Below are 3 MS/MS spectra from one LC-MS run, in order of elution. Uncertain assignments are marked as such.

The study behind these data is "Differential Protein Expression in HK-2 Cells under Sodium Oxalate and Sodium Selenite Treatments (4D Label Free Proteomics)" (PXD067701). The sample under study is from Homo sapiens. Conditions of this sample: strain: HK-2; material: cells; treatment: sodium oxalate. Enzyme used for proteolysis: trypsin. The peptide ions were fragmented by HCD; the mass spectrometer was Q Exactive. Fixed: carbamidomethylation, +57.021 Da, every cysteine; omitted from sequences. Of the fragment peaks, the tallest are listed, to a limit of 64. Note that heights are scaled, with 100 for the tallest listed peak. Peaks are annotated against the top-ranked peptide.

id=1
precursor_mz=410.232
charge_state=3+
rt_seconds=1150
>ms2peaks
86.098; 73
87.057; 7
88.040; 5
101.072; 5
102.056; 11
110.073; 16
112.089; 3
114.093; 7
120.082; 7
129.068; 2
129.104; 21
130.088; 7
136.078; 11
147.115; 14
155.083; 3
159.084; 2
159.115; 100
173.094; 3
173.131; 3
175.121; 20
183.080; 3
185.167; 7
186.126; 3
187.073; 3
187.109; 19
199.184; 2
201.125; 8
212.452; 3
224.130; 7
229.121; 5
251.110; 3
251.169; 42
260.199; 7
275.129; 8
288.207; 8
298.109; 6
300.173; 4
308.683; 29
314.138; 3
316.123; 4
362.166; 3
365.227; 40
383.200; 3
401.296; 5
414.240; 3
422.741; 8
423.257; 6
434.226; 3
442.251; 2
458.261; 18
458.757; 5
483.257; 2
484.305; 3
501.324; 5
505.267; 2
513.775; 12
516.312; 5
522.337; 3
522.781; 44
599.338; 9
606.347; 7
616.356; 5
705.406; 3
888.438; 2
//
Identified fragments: none made
First choice: not identified

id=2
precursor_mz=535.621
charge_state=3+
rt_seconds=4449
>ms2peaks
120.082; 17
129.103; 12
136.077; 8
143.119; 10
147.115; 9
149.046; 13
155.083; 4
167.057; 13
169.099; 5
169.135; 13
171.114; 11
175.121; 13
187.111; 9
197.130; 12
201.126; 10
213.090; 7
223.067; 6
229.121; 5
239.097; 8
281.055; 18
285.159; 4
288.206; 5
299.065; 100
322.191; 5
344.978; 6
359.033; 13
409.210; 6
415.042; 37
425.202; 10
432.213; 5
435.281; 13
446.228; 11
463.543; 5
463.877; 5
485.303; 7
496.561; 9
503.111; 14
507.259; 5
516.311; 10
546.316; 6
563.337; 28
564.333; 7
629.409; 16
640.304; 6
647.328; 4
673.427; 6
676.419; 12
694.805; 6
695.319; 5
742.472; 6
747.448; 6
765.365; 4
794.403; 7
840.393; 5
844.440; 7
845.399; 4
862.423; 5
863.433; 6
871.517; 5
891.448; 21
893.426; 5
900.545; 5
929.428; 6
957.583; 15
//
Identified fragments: none made
First choice: no reliable match

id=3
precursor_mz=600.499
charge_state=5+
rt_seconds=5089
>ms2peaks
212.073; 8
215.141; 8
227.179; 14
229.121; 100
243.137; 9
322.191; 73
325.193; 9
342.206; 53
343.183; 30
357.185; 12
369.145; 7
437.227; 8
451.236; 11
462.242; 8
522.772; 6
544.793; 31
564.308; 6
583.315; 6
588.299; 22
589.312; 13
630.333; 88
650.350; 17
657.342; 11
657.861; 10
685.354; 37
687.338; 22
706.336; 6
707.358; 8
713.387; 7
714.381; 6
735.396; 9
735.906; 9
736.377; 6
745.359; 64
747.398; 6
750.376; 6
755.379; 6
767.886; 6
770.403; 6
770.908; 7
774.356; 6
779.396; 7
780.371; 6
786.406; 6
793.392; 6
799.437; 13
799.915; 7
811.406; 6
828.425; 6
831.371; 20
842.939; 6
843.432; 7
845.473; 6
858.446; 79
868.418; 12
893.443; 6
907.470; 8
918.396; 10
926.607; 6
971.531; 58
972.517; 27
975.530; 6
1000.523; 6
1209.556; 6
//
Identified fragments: none made
First choice: no reliable match